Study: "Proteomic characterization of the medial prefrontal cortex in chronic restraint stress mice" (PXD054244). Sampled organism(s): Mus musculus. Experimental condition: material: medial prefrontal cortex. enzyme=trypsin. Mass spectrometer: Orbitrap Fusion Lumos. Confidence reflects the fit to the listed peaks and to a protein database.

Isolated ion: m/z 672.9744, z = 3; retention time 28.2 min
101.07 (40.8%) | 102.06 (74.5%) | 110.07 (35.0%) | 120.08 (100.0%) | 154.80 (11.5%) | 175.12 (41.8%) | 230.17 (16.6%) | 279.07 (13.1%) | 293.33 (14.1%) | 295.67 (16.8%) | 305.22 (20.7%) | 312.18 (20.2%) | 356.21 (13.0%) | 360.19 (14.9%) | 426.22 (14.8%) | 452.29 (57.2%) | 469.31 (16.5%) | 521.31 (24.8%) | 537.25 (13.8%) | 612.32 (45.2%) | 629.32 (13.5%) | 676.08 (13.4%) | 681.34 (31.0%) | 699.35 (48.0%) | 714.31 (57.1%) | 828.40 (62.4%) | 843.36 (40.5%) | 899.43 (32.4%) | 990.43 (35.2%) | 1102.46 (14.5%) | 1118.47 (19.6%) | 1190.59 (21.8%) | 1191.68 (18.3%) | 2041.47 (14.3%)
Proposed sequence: (+304.21)-FC(+57.02)SEAQFEC(+57.02)QNHR, probability 99%
Modified residues: a TMTpro tag on the N-terminus, carbamidomethylation on C2 and carbamidomethylation on C9
Monoisotopic mass: 2015.8903 Da
Precursor mass error: +5.5 ppm
Matched intensity: 77%
Backbone bonds with an ion: 11 of 12
From protein: Prolow-density lipoprotein receptor-related protein 1 (Lrp1, Q91ZX7)
Protein's organism: Mus musculus
Ions assigned:
101.07 (40.8%) immonium Q | 102.06 (74.5%) immonium E | 110.07 (35.0%) immonium H | 120.08 (100.0%) immonium F | 154.80 (11.5%) ? | 175.12 (41.8%) y(1) | 230.17 (16.6%) ? | 279.07 (13.1%) ? | 293.33 (14.1%) ? | 295.67 (16.8%) ? | 305.22 (20.7%) cleaved tag | 312.18 (20.2%) y(2) | 356.21 (13.0%) ? | 360.19 (14.9%) ? | 426.22 (14.8%) y(3) | 452.29 (57.2%) b(1) | 469.31 (16.5%) ? | 521.31 (24.8%) ? | 537.25 (13.8%) y(4)-NH3 | 612.32 (45.2%) b(2) | 629.32 (13.5%) ? | 676.08 (13.4%) ? | 681.34 (31.0%) b(3)-H2O | 699.35 (48.0%) b(3) | 714.31 (57.1%) y(5) | 828.40 (62.4%) b(4) | 843.36 (40.5%) y(6) | 899.43 (32.4%) b(5) | 990.43 (35.2%) y(7) | 1102.46 (14.5%) ? | 1118.47 (19.6%) y(8) | 1190.59 (21.8%) ? | 1191.68 (18.3%) ? | 2041.47 (14.3%) ?